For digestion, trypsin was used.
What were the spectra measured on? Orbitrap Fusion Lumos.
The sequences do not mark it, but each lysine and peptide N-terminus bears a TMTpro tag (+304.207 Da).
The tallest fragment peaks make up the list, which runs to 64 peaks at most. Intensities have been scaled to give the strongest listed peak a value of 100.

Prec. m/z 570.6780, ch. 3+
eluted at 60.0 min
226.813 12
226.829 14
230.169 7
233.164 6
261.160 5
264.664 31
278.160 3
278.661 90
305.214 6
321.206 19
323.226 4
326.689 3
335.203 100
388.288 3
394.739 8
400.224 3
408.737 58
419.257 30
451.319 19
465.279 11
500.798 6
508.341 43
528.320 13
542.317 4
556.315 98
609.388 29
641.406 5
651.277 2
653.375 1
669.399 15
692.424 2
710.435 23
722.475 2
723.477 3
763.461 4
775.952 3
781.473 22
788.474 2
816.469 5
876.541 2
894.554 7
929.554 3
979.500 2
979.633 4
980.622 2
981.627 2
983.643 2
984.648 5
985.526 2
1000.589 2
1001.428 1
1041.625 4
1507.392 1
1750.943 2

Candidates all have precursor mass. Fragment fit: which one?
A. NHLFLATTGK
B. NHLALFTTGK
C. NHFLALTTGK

NHLFLATTGK, option A.

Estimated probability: 99%
Fragment annotation: y1+ at 451.32 | y2+ at 508.34 | y3+ at 609.39 | y4+ at 710.44 | y5+ at 781.47 | y6+ at 894.55 | y7+ at 1041.63 | b1+ at 419.26 | b2+ at 556.32 | b2++ at 278.66 | b3+ at 669.40 | b3++ at 335.20 | b4+ at 816.47 | b4++ at 408.74 | b5+ at 929.55 | b5++ at 465.28 | b6+ at 1000.59 | b6++ at 500.80 | y4-H2O+ at 692.42 | y5-H2O+ at 763.46 | y6-H2O+ at 876.54 | b3-NH3++ at 326.69 | b4-NH3++ at 400.22 | b7-H2O++ at 542.32 | a2+ at 528.32 | a3+ at 641.41 | a4+ at 788.47 | int. LF-CO at 233.16 | int. LF at 261.16 | cleaved tag at 305.21